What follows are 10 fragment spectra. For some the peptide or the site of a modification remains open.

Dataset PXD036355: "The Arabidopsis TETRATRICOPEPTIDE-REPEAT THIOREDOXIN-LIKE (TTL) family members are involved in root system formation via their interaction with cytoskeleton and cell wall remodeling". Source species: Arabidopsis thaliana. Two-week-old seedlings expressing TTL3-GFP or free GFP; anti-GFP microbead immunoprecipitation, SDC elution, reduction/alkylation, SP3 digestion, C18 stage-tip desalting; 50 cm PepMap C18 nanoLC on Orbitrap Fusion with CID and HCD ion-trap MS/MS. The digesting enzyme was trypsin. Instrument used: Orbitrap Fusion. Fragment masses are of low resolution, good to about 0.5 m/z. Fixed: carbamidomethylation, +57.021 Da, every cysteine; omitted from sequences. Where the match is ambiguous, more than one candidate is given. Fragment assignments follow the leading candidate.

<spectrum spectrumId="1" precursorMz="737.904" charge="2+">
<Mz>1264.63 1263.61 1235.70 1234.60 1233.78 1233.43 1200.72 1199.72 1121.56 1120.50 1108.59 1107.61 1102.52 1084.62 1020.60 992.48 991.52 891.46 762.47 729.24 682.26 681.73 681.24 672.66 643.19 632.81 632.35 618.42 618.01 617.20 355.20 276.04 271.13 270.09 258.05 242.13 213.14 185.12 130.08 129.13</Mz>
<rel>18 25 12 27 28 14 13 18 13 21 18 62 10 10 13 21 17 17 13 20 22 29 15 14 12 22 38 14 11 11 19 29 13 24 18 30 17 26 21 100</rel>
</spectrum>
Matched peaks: [(276.04, "y2 +EK"), (991.52, "y8"), (1120.50, "y9 +E"), (1233.78, "y10 +L"), (617.20, "y10 2+"), (681.24, "y11 2+ +K"), (242.13, "b2 +LK"), (355.20, "b3 +L"), (1084.62, "b9"), (1199.72, "b10 +D"), (129.13, "y1-H2O"), (258.05, "y2-H2O"), (1102.52, "y9-H2O"), (1121.56, "y9 isotope"), (1200.72, "b10 isotope"), (1234.60, "y10 isotope")]
Plausible peptides: {"LKLETEKLEDEK": "99%"}

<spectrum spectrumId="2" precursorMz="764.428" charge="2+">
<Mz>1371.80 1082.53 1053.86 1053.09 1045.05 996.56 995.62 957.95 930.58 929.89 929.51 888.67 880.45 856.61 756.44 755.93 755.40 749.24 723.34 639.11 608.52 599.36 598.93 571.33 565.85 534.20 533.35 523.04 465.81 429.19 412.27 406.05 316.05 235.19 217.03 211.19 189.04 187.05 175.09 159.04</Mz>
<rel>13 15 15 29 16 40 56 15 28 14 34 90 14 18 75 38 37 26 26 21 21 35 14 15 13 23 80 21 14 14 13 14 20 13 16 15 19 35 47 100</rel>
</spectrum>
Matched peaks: [(175.09, "y1 +R"), (533.35, "y5"), (929.51, "y9"), (1371.80, "y13"), (599.36, "b5"), (880.45, "b8 +PAI"), (995.62, "b9 +D"), (1082.53, "b10 +S"), (429.19, "y4-NH3"), (571.33, "a5"), (755.40, "precursor-H2O 2+"), (534.20, "y5 isotope"), (996.56, "b9 isotope")]
Plausible peptides: {"RLSLEPAIDSITGR": "90%"}

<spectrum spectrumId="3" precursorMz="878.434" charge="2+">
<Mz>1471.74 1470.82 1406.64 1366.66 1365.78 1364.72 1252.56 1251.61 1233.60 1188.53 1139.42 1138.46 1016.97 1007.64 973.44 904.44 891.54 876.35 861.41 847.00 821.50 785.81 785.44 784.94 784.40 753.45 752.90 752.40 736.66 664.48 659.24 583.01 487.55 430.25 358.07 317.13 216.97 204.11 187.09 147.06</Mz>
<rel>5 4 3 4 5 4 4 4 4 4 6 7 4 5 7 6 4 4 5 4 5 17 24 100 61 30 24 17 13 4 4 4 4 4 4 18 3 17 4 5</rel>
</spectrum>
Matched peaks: [(147.06, "y1 +K"), (204.11, "y2 +G"), (317.13, "y3 +L"), (430.25, "y4 +I"), (664.48, "y6 +SF"), (891.54, "y9 +AGV"), (1470.82, "y14"), (784.40, "y15 2+ +P"), (187.09, "y2-NH3")]
Plausible peptides: {"TSPPYGM[Oxidation]DAGVSFILGK": "99%"}

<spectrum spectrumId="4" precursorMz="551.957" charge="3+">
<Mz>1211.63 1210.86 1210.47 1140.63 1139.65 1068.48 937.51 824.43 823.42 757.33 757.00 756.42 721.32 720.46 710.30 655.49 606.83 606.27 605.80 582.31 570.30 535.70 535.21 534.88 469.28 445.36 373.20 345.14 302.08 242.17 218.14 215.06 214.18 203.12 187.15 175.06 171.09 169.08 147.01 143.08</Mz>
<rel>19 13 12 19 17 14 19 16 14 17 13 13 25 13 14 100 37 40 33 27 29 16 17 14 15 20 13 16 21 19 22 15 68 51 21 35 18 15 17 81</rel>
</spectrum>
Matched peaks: [(147.01, "y1 +K"), (218.14, "y2 +A"), (445.36, "y4 +NL"), (582.31, "y5 +H"), (710.30, "y6 +Q"), (823.42, "y7 +L"), (937.51, "y8 +N"), (469.28, "y8 2+"), (1068.48, "y9 +M"), (535.21, "y9 2+"), (1139.65, "y10 +A"), (570.30, "y10 2+"), (606.27, "y11 2+ +A"), (655.49, "y12 2+ +V"), (721.32, "y13 2+ +M"), (756.42, "y14 2+ +A"), (143.08, "b2 +AA"), (214.18, "b3 +A"), (345.14, "b4 +M")]
Plausible peptides: {"AAAMVAAMNLQHNLAK": "99%"}

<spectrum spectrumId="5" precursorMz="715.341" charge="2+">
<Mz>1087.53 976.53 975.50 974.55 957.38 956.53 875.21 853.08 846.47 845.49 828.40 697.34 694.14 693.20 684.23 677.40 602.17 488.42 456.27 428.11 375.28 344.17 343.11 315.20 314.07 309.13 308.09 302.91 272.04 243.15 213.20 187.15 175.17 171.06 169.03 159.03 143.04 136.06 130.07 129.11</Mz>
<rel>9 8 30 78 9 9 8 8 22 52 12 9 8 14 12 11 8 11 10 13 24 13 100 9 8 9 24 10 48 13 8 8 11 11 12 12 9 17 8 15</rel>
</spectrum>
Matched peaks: [(175.17, "y1 +R"), (272.04, "y2 +P"), (343.11, "y3 +A"), (456.27, "y4 +L"), (974.55, "b9"), (1087.53, "b10 +L"), (956.53, "b9-H2O"), (243.15, "a3"), (975.50, "b9 isotope")]
Plausible peptides: {"AQAEDCPTTLAPR": "50%"}

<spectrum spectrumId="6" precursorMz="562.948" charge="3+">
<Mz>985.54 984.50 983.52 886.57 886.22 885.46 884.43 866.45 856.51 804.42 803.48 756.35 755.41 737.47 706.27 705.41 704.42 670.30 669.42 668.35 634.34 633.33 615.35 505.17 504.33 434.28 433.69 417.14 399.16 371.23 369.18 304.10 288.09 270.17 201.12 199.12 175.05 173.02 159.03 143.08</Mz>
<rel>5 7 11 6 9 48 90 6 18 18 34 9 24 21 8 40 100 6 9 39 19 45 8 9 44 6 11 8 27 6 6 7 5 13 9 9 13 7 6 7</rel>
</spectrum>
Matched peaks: [(175.05, "y1 +R"), (304.10, "y2 +E"), (417.14, "y3 +L"), (504.33, "y4 +S"), (633.33, "y5 +E"), (704.42, "y6 +A"), (803.48, "y7 +V"), (399.16, "b3 +REL"), (668.35, "b6 +PGD"), (755.41, "b7 +S"), (884.43, "b8 +E"), (983.52, "b9 +V"), (615.35, "y5-H2O"), (737.47, "b7-H2O"), (369.18, "b7-H2O 2+"), (866.45, "b8-H2O"), (433.69, "b8-H2O 2+"), (371.23, "a3"), (505.17, "y4 isotope"), (634.34, "y5 isotope"), (669.42, "b6 isotope"), (705.41, "y6 isotope"), (756.35, "b7 isotope"), (804.42, "y7 isotope"), (885.46, "b8 isotope"), (984.50, "b9 isotope")]
Plausible peptides: {"RELPGDSEVAESLER": "99%"}

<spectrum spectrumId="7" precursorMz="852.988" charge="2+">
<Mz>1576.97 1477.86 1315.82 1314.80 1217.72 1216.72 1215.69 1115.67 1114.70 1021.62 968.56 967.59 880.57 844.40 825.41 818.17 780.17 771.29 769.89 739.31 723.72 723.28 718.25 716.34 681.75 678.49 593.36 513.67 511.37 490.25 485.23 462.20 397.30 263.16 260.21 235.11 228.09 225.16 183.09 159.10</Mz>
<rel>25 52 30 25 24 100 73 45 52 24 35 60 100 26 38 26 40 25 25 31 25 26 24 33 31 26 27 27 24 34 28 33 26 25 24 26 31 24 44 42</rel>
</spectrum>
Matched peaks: [(260.21, "y2 +IK"), (397.30, "y3 +H"), (880.57, "y8"), (967.59, "y9 +S"), (1114.70, "y10 +F"), (1215.69, "y11 +T"), (1314.80, "y12 +V"), (1477.86, "y13 +Y"), (739.31, "y13 2+"), (1576.97, "y14 +V"), (228.09, "b2 +KV"), (490.25, "b4 +YV"), (825.41, "b7 +TFS"), (1021.62, "b9 +PV"), (511.37, "b9 2+"), (723.72, "b13 2+"), (780.17, "b14 2+ or y14-H2O 2+"), (968.56, "y9 isotope"), (1115.67, "y10 isotope")]
Plausible peptides: {"KVYVTFSPVSISHIK": "99%"}

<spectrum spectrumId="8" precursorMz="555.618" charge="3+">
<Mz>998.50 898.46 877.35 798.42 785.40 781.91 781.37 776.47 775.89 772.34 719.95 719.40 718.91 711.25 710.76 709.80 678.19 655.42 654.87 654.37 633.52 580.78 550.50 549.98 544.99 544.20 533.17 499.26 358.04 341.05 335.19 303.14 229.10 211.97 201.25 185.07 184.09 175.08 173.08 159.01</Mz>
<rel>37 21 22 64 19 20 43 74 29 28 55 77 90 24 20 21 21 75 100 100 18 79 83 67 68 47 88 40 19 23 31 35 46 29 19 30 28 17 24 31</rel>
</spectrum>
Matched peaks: [(175.08, "y1 +R"), (303.14, "y2 +K"), (580.78, "y9 2+"), (654.37, "y10 2+ +F"), (718.91, "y11 2+ +E"), (775.89, "y12 2+ +N"), (229.10, "b2 +NN"), (358.04, "b3 +E"), (785.40, "y6-NH3"), (709.80, "y11-H2O 2+"), (211.97, "b2-NH3"), (341.05, "b3-NH3"), (201.25, "a2"), (549.98, "precursor-H2O 3+"), (159.01, "W immonium")]
Plausible peptides: {"NNEFATWLKEEKR": "99%"}

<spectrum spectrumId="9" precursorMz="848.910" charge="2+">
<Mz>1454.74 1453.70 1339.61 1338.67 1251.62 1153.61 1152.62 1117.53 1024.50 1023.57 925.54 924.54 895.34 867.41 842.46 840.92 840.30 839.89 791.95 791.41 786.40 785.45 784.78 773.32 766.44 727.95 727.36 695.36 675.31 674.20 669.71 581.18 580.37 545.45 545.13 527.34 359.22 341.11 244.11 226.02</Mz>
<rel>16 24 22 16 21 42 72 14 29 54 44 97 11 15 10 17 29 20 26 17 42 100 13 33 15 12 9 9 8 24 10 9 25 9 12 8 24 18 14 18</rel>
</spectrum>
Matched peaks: [(580.37, "y4"), (695.36, "y5 +D"), (766.44, "y6 +A"), (867.41, "y7 +T"), (924.54, "y8 +G"), (1023.57, "y9 +V"), (1152.62, "y10 +E"), (1251.62, "y11 +V"), (1338.67, "y12 +S"), (1453.70, "y13 +D"), (727.36, "y13 2+"), (791.41, "y14 2+ +K"), (244.11, "b2 +DK"), (359.22, "b3 +D"), (545.45, "b5 +SV"), (674.20, "b6 +E"), (773.32, "b7 +V"), (1117.53, "b11"), (226.02, "b2-H2O"), (341.11, "b3-H2O"), (527.34, "b5-H2O"), (839.89, "precursor-H2O 2+"), (581.18, "y4 isotope"), (675.31, "b6 isotope"), (925.54, "y8 isotope"), (1024.50, "y9 isotope"), (1153.61, "y10 isotope"), (1454.74, "y13 isotope")]
Plausible peptides: {"DKDSVEVGTADYNRK": "99%"}

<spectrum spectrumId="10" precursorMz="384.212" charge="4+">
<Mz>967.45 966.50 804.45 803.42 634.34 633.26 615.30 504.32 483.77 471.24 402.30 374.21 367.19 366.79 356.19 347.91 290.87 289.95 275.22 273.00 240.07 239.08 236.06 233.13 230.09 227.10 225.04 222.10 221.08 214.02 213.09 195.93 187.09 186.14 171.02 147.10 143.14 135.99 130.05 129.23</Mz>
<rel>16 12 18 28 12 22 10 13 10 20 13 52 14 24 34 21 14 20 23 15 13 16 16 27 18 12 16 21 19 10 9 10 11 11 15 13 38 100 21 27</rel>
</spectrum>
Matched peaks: [(147.10, "y1 +K"), (275.22, "y2 +K"), (504.32, "y4 +TQ"), (633.26, "y5 +E"), (803.42, "y7 +GL"), (402.30, "y7 2+"), (966.50, "y8 +Y"), (483.77, "y8 2+"), (186.14, "b2 +GK"), (374.21, "b4 +TS"), (471.24, "b5 +P"), (236.06, "b5 2+"), (356.19, "b4-H2O"), (615.30, "y5-H2O or y11-H2O 2+"), (135.99, "Y immonium"), (634.34, "y5 isotope"), (804.45, "y7 isotope")]
Plausible peptides: {"GKTSPPYGLETQKK": "99%"}